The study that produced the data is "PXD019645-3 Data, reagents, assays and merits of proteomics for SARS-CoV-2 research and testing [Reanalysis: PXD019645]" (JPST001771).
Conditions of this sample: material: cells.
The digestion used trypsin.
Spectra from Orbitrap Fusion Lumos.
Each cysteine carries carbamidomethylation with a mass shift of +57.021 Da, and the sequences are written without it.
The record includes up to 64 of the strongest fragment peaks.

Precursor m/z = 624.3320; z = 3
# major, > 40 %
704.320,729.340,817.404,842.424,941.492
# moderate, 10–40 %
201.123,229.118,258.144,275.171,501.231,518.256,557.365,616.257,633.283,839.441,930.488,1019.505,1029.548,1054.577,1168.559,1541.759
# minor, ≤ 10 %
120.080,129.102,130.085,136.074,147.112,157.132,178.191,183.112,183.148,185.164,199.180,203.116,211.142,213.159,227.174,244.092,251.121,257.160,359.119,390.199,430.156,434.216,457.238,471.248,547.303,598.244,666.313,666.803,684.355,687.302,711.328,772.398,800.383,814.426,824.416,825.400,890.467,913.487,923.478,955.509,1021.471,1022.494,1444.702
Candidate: KEQDDLLVLLADQDQK
Estimated probability: 0.99
Modifications: none
Molecular formula: C80H135N21O30
Theoretical neutral mass: 1869.9684 Da
Precursor mass error: +3.1 ppm
Explained intensity: 82%
Backbone bonds with an ion: 13 of 15
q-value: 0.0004
Precursor neutral mass: 1869.974 Da
Fragment assignments: 129.10 (y(1)-H2O), 130.09 (y(1)-NH3), 147.11 (y(1)), 185.16 (LV-CO internal), 199.18 (LL-CO internal), 201.12 (DL-CO internal), 213.16 (LV internal), 227.17 (LL internal), 229.12 (DL internal), 244.09 (QD internal), 251.12 (b(4) 2+), 257.16 (y(2)-H2O), 258.14 (b(2)), 275.17 (y(2)), 359.12 (QDD internal), 390.20 (y(3)), 430.16 (ADQD internal), 457.24 (y(8)-NH3 2+), 471.25 (b(8) 2+), 501.23 (b(4)), 518.26 (y(4)), 598.24 (b(5)-H2O), 616.26 (b(5)), 633.28 (y(5)), 704.32 (y(6)), 711.33 (b(6)-H2O), 729.34 (b(6)), 800.38 (y(7)-NH3), 814.43 (a(7)), 817.40 (y(7)), 824.42 (b(7)-H2O), 825.40 (b(7)-NH3), 842.42 (b(7)), 923.48 (b(8)-H2O), 930.49 (y(8)), 941.49 (b(8)), 1029.55 (y(9)), 1054.58 (b(9))